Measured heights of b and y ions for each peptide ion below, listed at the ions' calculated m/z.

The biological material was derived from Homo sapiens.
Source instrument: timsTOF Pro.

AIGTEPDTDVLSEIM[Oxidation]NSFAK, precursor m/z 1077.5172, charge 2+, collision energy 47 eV
242.150 [54] (b3)
343.198 [85] (b4)
365.218 [49] (y3)
452.250 [43] (y4)
472.240 [100] (b5)
566.293 [44] (y5)
684.320 [43] (b7)
713.329 [68] (y6)
785.368 [10] (b8)
826.413 [48] (y7)
900.395 [24] (b9)
955.455 [48] (y8)
999.463 [66] (b10)
1042.487 [69] (y9)
1112.547 [11] (b11)
1155.571 [25] (y10)
1254.640 [62] (y11)
1441.706 [35] (b14)
1470.714 [43] (y13)
1588.741 [24] (b15)
1682.794 [43] (y15)

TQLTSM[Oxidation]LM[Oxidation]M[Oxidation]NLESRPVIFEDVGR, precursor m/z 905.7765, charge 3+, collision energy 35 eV
230.114 [84] (b2)
343.198 [62] (b3)
444.245 [76] (b4)
575.278 [24] (y5)
594.330 [25] (y10^2)
637.846 [66] (y11^2)
702.367 [100] (y12^2)
758.910 [90] (y13^2)
791.397 [73] (b7)
815.931 [70] (y14^2)
842.889 [64] (b14^2)
938.432 [25] (b8)
962.966 [42] (y16^2)
997.491 [58] (b17^2)
1019.508 [62] (y17^2)
1136.542 [40] (y19^2)
1187.066 [31] (y20^2)
1243.608 [42] (y21^2)

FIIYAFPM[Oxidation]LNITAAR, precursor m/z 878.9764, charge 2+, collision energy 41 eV
261.160 [85] (b2)
374.244 [86] (b3)
418.241 [77] (y4)
531.325 [100] (y5)
608.344 [71] (b5)
645.368 [85] (y6)
755.413 [41] (b6)
758.452 [32] (y7)
905.487 [55] (y8)
1002.540 [27] (y9)
1149.609 [30] (y10)
1220.646 [14] (y11)
1383.709 [29] (y12)

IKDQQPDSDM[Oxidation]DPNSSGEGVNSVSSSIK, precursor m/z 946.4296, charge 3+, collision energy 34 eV
434.261 [32] (y4)
521.293 [46] (y5)
582.299 [65] (y12^2)
613.330 [95] (b5)
707.393 [86] (y7)
774.879 [63] (y16^2)
794.333 [94] (b14^2)
821.436 [62] (y8)
959.392 [75] (b18^2)
977.526 [18] (y10)
1006.939 [71] (y20^2)
1008.926 [17] (b19^2)
1065.948 [66] (b20^2)
1106.569 [38] (y11)
1112.979 [17] (y22^2)
1163.590 [54] (y12)
1174.505 [52] (b10)
1289.531 [51] (b11)
1337.654 [100] (y14)

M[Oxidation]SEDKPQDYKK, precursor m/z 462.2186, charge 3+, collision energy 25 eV
235.075 [37] (b2)
275.208 [35] (y2)
389.708 [73] (y6^2)
438.271 [90] (y3)
453.756 [37] (y7^2)
474.192 [22] (b8^2)
479.144 [31] (b4)
511.269 [74] (y8^2)
553.298 [19] (y4)
575.791 [42] (y9^2)
619.307 [97] (y10^2)
681.357 [73] (y5)
778.409 [100] (y6)
906.504 [16] (y7)
1021.531 [7] (y8)

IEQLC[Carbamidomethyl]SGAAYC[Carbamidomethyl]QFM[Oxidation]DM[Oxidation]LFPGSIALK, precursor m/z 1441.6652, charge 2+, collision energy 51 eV
331.234 [44] (y3)
371.193 [28] (b3)
531.350 [32] (y5)
588.372 [17] (y6)
644.307 [12] (b5)
685.424 [100] (y7)
731.339 [54] (b6)
832.493 [25] (y8)
859.398 [42] (b8)
930.435 [28] (b9)
945.577 [13] (y9)
1092.612 [31] (y10)
1093.498 [29] (b10)
1354.675 [6] (y12)

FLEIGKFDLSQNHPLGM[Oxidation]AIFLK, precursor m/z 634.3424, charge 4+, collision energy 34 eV
260.197 [69] (y2)
261.160 [74] (b2)
390.202 [93] (b3)
407.265 [53] (y3)
503.294 [99] (y9^2)
520.349 [99] (y4)
571.823 [44] (y10^2)
575.811 [73] (b10^2)
591.386 [100] (y5)
628.845 [44] (y11^2)
688.403 [26] (b6)
692.874 [63] (y12^2)
736.390 [58] (y13^2)
738.422 [49] (y6)
765.391 [69] (b13^2)
792.932 [62] (y14^2)
795.443 [27] (y7)
813.917 [70] (b14^2)
850.445 [48] (y15^2)
870.459 [11] (b15^2)
908.527 [46] (y8)
923.980 [58] (y16^2)
950.498 [63] (b8)
972.488 [47] (b17^2)
1005.580 [29] (y9)
1008.006 [70] (b18^2)
1016.538 [91] (y18^2)
1064.548 [71] (b19^2)
1150.614 [45] (b10)

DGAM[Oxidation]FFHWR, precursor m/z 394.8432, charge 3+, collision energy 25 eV
361.198 [63] (y2)
396.701 [100] (y5^2)
470.218 [50] (y6^2)
498.257 [48] (y3)
645.326 [40] (y4)
792.394 [57] (y5)